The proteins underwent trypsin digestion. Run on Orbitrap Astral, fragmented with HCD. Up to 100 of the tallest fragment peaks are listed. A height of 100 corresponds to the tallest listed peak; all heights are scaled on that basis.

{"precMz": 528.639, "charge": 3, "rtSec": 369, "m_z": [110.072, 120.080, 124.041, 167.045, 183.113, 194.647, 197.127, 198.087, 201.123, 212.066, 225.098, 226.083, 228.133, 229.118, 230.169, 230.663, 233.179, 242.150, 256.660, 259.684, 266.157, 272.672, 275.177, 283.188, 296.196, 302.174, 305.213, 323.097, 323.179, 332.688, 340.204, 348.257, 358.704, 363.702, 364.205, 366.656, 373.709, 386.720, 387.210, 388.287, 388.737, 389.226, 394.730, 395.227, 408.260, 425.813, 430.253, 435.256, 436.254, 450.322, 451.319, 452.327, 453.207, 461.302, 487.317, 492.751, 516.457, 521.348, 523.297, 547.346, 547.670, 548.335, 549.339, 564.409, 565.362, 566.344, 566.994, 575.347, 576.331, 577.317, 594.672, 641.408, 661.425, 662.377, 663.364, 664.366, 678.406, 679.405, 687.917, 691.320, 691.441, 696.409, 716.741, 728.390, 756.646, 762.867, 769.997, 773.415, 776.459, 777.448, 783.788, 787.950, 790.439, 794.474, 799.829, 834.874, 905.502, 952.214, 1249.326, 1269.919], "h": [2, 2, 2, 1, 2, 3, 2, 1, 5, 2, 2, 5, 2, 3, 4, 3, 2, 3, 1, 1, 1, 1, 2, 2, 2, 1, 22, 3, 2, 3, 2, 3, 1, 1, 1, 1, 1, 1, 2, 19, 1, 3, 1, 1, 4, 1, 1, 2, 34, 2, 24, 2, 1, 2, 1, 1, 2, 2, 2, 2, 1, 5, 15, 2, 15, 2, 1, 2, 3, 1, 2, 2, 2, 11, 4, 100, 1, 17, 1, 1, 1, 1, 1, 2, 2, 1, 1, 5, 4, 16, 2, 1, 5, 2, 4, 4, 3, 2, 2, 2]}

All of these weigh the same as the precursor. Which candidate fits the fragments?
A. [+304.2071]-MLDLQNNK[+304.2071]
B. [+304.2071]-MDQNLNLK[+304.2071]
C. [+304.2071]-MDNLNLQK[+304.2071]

A, namely [+304.2071]-MLDLQNNK[+304.2071].

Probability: 0.99
Fragment annotation:
b3: 664.37
b1: 436.25
y1: 451.32
whole tag: 305.21
y3: 679.41
b4: 777.45
y2: 565.36
b2: 549.34
y3-NH3: 662.38
int(LD-CO): 201.12
y2-NH3: 548.34
y4-NH3: 790.44
a1: 408.26
b5: 905.50
int(LD): 229.12
int(LQ): 242.15
y2++: 283.19
a2: 521.35
y3++: 340.20